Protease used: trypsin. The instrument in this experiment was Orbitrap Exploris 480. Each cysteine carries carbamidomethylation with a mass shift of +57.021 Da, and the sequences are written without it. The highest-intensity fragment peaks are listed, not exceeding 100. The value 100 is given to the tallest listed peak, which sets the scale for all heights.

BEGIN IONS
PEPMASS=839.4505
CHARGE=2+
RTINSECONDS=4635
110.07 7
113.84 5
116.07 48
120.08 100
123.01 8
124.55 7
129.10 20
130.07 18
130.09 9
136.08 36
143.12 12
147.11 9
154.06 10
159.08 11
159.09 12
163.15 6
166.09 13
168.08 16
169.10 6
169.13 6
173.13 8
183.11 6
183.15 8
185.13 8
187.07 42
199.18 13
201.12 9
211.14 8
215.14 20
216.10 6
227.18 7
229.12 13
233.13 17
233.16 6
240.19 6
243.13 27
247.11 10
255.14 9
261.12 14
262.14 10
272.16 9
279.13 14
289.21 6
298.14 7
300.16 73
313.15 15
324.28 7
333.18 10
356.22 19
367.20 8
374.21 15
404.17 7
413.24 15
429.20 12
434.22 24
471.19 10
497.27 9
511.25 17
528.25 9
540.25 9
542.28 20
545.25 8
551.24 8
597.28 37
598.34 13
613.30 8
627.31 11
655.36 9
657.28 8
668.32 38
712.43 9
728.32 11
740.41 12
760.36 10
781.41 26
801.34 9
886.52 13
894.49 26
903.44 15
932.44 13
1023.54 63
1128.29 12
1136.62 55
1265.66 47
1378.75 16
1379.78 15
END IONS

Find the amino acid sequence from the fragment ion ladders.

The precursor at m/z 839.4505, charge 2+, has a neutral mass of 1676.886 Da.

y series, read from the C-terminus, beginning at water plus a proton (19.018):
y1 147.11: +128.09 = K
y2 262.14: +115.03 = D
y3 333.18: +71.04 = A
y4 434.22: +101.04 = T
y5 597.28: +163.06 = Y
y6 668.32: +71.04 = A
y7 781.41: +113.09 = L/I
y8 894.49: +113.08 = L/I
y9 1023.54: +129.05 = E
y10 1136.62: +113.08 = L/I
y11 1265.66: +129.04 = E
y12 1378.75: +113.09 = L/I
From the final y ion to the whole peptide (MH+): 299.14 = a gap that could be L/I + W

The b-ion series, read from the N-terminus, with a start of 1.007 (one proton):
b? 187.07: +186.06 = a gap that could be W, or A + D, or E + G
b? 300.16: +113.09 = L/I
b? 413.24: +113.08 = L/I
b? 542.28: +129.04 = E
b? 655.36: +113.08 = L/I

From these steps alone: <gap 186.06>LLELELLAYTADK. I and L are not distinguished.

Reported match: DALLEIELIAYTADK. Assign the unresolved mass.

The gap of 186.06 is DA, calculated 186.064.
Calculated mass 1676.887 Da; observed 1676.886 Da.

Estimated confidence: firm, 99%
Labelled peaks: 129.10 -> y1-18, 130.09 -> y1-17, 136.08 -> imm Y, 147.11 -> y1, 159.08 -> a2, 185.13 -> internal AL, 187.07 -> b2, 199.18 -> internal LL-28, 215.14 -> internal LE-28, 227.18 -> internal LL, 243.13 -> internal LE, 262.14 -> y2, 272.16 -> a3, 300.16 -> b3, 333.18 -> y3, 356.22 -> internal LLE, 413.24 -> b4, 434.22 -> y4, 542.28 -> b5, 597.28 -> y5, 655.36 -> b6, 668.32 -> y6, 781.41 -> y7, 894.49 -> y8, 1023.54 -> y9, 1136.62 -> y10, 1265.66 -> y11, 1378.75 -> y12